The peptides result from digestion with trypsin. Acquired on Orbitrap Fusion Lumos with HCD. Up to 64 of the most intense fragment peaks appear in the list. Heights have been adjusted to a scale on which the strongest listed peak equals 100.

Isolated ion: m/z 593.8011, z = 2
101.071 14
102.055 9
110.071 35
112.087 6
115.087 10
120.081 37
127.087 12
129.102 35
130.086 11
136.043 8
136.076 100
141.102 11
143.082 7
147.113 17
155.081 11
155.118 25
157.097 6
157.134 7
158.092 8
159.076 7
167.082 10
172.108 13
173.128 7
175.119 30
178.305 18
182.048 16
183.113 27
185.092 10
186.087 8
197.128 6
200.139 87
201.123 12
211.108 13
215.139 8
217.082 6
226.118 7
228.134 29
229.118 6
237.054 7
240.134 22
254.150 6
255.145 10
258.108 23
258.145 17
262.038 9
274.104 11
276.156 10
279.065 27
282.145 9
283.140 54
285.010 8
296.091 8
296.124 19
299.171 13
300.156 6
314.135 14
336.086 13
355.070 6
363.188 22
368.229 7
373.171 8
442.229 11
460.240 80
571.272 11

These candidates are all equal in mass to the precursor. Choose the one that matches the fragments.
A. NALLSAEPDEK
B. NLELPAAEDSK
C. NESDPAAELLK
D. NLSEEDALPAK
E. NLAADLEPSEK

Best fit: E
A count of matched b and y ions gives 4 for A, 2 for B, 1 for C, 2 for D and 6 for E.

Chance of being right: 99%
What each peak is: a2 = 200.14, y4 = 460.24, y1-H2O = 129.10, b2 = 228.13, AAD internal = 258.11, y3 = 363.19, EPS-H2O internal = 296.12, y1 = 147.11, y2-H2O = 258.15, EPS internal = 314.14, b3 = 299.17, b2-NH3 = 211.11, y1-NH3 = 130.09, y5-H2O = 571.27, y4-H2O = 442.23, y2 = 276.16, imm E = 102.06, b3-NH3 = 282.15, ADL internal = 300.16